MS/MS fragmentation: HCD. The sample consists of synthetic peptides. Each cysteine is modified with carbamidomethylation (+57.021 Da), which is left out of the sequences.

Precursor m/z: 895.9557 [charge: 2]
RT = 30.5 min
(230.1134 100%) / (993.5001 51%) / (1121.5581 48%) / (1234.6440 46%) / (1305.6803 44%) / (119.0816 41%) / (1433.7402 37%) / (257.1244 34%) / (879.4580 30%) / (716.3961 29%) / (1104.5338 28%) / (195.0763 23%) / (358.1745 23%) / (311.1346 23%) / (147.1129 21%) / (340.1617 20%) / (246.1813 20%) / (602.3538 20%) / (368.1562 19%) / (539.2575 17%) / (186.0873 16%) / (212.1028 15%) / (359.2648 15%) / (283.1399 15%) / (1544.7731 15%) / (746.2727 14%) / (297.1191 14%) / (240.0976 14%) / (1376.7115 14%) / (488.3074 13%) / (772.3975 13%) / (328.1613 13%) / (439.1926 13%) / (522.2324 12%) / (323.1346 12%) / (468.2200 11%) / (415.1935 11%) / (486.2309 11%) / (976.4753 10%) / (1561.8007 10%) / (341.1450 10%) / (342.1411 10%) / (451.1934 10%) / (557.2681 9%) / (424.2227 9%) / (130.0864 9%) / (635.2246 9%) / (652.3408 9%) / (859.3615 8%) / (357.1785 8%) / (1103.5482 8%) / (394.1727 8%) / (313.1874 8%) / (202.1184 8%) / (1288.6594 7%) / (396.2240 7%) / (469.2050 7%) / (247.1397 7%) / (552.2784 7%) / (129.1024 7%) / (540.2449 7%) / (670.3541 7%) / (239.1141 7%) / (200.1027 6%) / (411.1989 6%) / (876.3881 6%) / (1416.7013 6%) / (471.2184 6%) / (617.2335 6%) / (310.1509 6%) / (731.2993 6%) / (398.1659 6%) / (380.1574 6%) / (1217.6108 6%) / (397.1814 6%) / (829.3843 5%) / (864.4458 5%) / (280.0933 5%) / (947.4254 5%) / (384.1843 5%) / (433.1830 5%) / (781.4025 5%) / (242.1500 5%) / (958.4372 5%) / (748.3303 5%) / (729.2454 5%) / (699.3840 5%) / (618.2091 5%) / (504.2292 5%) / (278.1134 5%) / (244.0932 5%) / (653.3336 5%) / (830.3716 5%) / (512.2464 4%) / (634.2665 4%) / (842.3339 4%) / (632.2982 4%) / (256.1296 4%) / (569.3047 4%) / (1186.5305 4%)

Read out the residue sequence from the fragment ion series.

Neutral mass 1789.897 Da (precursor m/z 895.9557, 2+).

y ladder (C-terminus first), start = water + proton (19.018):
y1 147.1129: +128.0951 = K
y2 246.1813: +99.0684 = V
y3 359.2648: +113.0835 = L/I
y4 488.3074: +129.0426 = E
y5 602.3538: +114.0464 = N
y6 716.3961: +114.0423 = N
y7 879.4580: +163.0619 = Y
y8 993.5001: +114.0421 = N
y9 1121.5581: +128.0580 = Q
y10 1234.6440: +113.0859 = L/I
y11 1305.6803: +71.0363 = A
y12 1376.7115: +71.0312 = A
y13 1433.7402: +57.0287 = G
y14 1561.8007: +128.0605 = Q
From the final y ion to the whole peptide (MH+): 229.10 = a gap that fits Q + T (order open)

b series, N-terminal end first, starting from the mass of a proton (1.007):
b2 230.1134: +229.1061 = a gap that fits Q + T (order open)
b3 358.1745: +128.0611 = Q
b4 415.1935: +57.0190 = G
b5 486.2309: +71.0374 = A
b6 557.2681: +71.0372 = A
b7 670.3541: +113.0860 = L/I

These steps get as far as <229.1061>QGAALQNYNNELVK, leaving the gaps open. L is written for L/I.

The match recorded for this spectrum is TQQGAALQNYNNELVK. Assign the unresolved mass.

229.1061 = TQ (calculated 229.106)
The peptide's calculated mass is 1789.896 Da.

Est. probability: 0.99
Annotated peaks: 129.10 is y1-H2O; 130.09 is y1-NH3; 147.11 is y1; 186.09 is QG internal; 200.10 is GAA internal; 202.12 is a2; 212.10 is b2-H2O; 230.11 is b2; 242.15 is LQ internal; 244.09 is NE internal; 246.18 is y2; 257.12 is QQ internal; 278.11 is NY internal; 313.19 is ALQ internal; 328.16 is QGAA internal; 340.16 is b3-H2O; 341.15 is b3-NH3; 357.18 is NEL internal; 358.17 is b3; 359.26 is y3; 397.18 is b4-H2O; 398.17 is b4-NH3; 415.19 is b4; 468.22 is b5-H2O; 469.21 is b5-NH3; 471.22 is NNEL internal; 486.23 is b5; 488.31 is y4; 539.26 is b6-H2O; 540.24 is b6-NH3; 552.28 is y9-H2O^2+; 557.27 is b6; 602.35 is y5; 652.34 is b7-H2O; 670.35 is b7; 716.40 is y6; 772.40 is y14-H2O^2+; 781.40 is y14^2+; 879.46 is y7; 976.48 is y8-NH3; 993.50 is y8; 1103.55 is y9-H2O; 1104.53 is y9-NH3; 1121.56 is y9; 1217.61 is y10-NH3; 1234.64 is y10; 1288.66 is y11-NH3; 1305.68 is y11; 1376.71 is y12; 1416.70 is y13-NH3; 1433.74 is y13; 1544.77 is y14-NH3; 1561.80 is y14